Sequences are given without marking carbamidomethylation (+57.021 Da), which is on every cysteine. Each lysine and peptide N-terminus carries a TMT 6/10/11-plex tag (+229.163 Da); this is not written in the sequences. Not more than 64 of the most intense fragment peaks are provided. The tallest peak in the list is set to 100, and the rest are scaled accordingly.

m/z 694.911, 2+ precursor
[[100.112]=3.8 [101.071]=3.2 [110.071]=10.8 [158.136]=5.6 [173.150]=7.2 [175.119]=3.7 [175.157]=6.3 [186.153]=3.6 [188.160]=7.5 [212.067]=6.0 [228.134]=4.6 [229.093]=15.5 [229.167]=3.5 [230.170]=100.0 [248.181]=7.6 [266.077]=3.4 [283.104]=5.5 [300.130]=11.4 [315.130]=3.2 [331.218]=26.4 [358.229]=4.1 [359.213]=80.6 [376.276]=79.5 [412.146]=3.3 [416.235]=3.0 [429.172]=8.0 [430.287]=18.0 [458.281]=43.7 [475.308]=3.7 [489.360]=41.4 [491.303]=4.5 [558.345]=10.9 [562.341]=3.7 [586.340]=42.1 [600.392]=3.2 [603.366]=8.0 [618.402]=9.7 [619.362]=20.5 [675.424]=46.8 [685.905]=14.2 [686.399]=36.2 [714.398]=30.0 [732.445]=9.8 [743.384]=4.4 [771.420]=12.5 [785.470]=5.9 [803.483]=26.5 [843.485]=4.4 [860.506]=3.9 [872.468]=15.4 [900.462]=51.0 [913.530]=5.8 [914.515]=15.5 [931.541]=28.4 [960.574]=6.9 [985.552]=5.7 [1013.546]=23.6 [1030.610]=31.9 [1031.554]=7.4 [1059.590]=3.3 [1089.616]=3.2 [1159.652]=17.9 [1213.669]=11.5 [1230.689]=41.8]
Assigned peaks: y1 +K at 376.276 | y2 +I at 489.360 | y3 +E at 618.402 | y4 +G at 675.424 | y5 +Q at 803.483 | y6 +Q at 931.541 | y7 +V at 1030.610 | b1 +E at 359.213 | b2 +V at 458.281 | b3 +Q at 586.340 | b4 +Q at 714.398 | b5 +G at 771.420 | b6 +E at 900.462 | b7 +I at 1013.546 | y3-H2O at 600.392 | y5-H2O at 785.470 | y6-H2O at 913.530 | y6-NH3 at 914.515 | a1 at 331.218 | a2 at 430.287 | a3 at 558.345 | a6 at 872.468 | a7 at 985.552 | precursor-H2O^2 at 685.905 | precursor-NH3^2 at 686.399 | internal VQ at 228.134 | internal QGE at 315.130 | Imm-Q at 101.071 | cleaved tag at 230.170
Possible sequences: {"EVQQGEIK": "99%"}
Elemental formula: C55[13C]8H107N13[15N]2O19; Calculated mass: 1387.8077 Da; Matched intensity: 75%; From protein: Putative peptidyl-prolyl cis-trans isomerase (SAV0954, Q99VD4); Protein positions: 10-17; Precursor neutral mass: 1387.807 Da; Order not shown by the fragments: none

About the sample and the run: Biological source: Staphylococcus aureus. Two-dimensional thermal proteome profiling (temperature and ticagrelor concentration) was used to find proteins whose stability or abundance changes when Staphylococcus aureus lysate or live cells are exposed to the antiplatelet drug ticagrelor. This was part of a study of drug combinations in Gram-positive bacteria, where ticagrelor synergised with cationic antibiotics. Experimental condition: tmt mix: ticagrelor doses and temperatures (2D thermal proteome profiling). The peptides result from digestion with trypsin. The instrument used was Q Exactive.